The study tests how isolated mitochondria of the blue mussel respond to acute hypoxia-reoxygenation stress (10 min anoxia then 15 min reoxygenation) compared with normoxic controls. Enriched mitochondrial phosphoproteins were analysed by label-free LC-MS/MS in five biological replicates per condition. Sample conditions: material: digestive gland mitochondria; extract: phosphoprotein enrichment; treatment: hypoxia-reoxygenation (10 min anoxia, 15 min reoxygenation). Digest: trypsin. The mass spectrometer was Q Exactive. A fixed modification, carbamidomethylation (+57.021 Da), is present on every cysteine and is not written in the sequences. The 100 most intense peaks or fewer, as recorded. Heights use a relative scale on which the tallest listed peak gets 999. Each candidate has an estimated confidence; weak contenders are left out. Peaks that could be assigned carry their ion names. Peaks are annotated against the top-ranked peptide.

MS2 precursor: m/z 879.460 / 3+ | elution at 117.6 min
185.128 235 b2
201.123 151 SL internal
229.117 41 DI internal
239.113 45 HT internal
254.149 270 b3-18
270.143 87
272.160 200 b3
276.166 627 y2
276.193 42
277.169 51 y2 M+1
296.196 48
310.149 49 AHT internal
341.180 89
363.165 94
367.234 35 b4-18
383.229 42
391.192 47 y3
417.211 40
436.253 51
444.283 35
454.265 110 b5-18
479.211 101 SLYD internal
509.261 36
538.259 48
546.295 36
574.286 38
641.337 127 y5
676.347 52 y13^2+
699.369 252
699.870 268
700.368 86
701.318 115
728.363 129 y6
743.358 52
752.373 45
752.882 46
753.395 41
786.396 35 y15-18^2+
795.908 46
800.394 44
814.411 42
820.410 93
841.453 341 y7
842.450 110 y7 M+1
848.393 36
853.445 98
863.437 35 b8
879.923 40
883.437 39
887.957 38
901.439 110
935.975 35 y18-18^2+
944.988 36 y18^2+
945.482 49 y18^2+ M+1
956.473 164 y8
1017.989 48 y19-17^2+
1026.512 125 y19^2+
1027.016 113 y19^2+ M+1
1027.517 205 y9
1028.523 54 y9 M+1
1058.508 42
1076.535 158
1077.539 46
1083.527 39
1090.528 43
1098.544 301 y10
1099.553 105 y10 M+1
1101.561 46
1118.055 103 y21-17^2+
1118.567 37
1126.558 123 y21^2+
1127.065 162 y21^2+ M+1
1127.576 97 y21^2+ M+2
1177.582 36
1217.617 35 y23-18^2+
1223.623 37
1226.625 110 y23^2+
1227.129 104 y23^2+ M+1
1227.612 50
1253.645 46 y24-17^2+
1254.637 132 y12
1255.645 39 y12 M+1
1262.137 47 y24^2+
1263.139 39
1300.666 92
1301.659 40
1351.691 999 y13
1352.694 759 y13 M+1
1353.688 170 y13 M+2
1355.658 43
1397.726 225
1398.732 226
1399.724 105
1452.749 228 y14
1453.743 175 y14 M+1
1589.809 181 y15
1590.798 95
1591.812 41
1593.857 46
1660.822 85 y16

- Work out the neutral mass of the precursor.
  2635.358 Da, the result of (m/z minus 1.00728) times 3.

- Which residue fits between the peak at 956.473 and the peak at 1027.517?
  Between the peaks lies a gap of 71.044, matching alanine (A), for which the residue mass is 71.037.

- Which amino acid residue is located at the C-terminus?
  R, arginine.

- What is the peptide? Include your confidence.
    IASLSLYDIAHTPGVAADLSHIDTR: very high

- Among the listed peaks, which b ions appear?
  b2, b3 and b8.

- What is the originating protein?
  Malate dehydrogenase (MEDL_62809, A0A8S3V8F3), residues 54 to 78.

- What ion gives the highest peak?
  The signal at m/z 1351.691 is annotated y13: the last 13 residues (PGVAADLSHIDTR), charge 1+.

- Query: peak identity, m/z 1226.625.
  For m/z 1226.625, the assignment is y23^2+: the last 23 residues (SLSLYDIAHTPGVAADLSHIDTR), charge 2+.